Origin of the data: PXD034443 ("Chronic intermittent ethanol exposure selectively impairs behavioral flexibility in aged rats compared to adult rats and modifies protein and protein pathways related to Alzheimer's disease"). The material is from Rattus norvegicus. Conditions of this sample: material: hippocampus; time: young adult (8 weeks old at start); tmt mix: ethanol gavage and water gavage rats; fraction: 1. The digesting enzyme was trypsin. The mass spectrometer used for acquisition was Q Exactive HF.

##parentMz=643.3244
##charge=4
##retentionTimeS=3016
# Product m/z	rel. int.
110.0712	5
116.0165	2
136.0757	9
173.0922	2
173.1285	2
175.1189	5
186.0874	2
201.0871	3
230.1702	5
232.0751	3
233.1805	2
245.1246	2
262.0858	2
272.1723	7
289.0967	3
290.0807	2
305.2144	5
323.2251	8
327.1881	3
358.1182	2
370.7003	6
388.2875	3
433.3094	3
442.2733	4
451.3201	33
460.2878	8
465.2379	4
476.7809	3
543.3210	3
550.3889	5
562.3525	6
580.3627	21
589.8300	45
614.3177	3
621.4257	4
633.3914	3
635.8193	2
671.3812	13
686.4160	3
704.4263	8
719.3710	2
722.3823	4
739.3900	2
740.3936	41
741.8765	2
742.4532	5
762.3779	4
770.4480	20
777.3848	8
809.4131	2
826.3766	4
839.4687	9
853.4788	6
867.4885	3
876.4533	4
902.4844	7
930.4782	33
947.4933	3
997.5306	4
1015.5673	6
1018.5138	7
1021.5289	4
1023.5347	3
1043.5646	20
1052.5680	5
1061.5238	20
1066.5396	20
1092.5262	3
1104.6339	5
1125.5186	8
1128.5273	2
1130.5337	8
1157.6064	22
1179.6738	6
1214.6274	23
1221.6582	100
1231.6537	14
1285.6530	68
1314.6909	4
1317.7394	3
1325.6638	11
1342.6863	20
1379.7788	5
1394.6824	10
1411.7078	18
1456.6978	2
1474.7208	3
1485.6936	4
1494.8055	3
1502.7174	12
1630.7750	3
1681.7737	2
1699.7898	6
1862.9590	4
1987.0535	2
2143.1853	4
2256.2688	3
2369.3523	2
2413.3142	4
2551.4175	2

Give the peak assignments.
740.3936 y3; 451.3201 y1; 930.4782 b5; 1214.6274 b8; 1157.6064 b7; 580.3627 y2; 1043.5646 b6; 770.4480 b4; 1342.6863 b9; 671.3812 b3; 1502.7174 b10; 1325.6638 b9-NH3; 902.4844 a5; 562.3525 y2-H2O; 370.7003 y3^2; 1699.7898 b13-H2O; 1015.5673 a6; 853.4788 y4; 110.0712 imm. H; 742.4532 a4; 305.2144 whole tag; 442.2733 b1; 722.3823 y3-H2O; 997.5306 y6; 1314.6909 a9; 1485.6936 b10-NH3; 1474.7208 a10; 543.3210 b2; 289.0967 int C[Carbamidomethyl]AG; 433.3094 y1-H2O; 327.1881 b3-H2O^2; 1630.7750 b12

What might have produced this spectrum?
1) [TMTpro]-HTQVC[Carbamidomethyl]INGQC[Carbamidomethyl]AGSIC[Carbamidomethyl]EK[TMTpro] 99%

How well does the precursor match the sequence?
The computed m/z is 643.3247; the error is therefore -0.4 ppm.

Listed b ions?
b1, b2, b3, b4, b5, b6, b7, b8, b9, b10 and b12.

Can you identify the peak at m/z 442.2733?
m/z 442.2733 represents b1, namely the first residue (H), charge 1+.

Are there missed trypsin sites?
No, none.